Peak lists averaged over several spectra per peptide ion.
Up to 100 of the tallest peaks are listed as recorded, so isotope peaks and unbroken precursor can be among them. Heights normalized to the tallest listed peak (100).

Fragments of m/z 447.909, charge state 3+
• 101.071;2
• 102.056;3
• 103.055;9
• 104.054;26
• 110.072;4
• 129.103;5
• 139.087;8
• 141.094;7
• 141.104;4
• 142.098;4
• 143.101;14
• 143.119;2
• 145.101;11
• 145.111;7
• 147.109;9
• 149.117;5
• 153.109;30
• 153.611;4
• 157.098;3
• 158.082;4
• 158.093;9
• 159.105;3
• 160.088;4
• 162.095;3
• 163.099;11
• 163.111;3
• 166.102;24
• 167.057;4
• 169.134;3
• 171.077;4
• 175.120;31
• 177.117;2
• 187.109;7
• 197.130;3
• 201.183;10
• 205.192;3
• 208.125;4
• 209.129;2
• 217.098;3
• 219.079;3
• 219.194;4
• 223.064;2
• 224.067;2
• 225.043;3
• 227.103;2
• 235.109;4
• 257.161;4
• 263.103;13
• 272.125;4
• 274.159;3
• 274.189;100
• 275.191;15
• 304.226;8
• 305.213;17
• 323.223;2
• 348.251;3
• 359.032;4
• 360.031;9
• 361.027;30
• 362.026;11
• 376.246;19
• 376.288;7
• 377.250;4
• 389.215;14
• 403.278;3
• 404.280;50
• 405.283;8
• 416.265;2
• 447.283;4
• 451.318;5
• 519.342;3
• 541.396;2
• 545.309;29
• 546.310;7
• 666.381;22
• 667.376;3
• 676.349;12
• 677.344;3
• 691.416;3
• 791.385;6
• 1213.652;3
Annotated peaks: y1 175.120; y2 274.189; y3 389.215; y5 545.309; y6 676.349; y7 791.385; b1 404.280; b3 666.381; y1-NH3 158.093; y2-NH3 257.161; a1 376.288; int(GV-CO) 129.103; int(GV) 157.098; int(FD-CO) 235.109; int(FD) 263.103; int(GVD) 272.125; immonium M 104.054; tag ion 305.213; y2+i 275.191; b1+i 405.283; y5+i 546.310; b3+i 667.376; y6+i 677.344
Call: (+304.21)-VFDMGVDVR - almost certain, 99%
PTMs: an iTRAQ 8-plex tag on the N-terminus; Molecular formula: C52[13C]7H96N15[15N]O17S; Explained intensity: 53%; Bonds covered: 7 of 8; Protein match: Arabinose 5-phosphate isomerase KdsD (kdsD, P45395); Position in protein: 261-269; Order taken from the database: G5-V6

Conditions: Species: Escherichia coli. The method of fragmentation was HCD.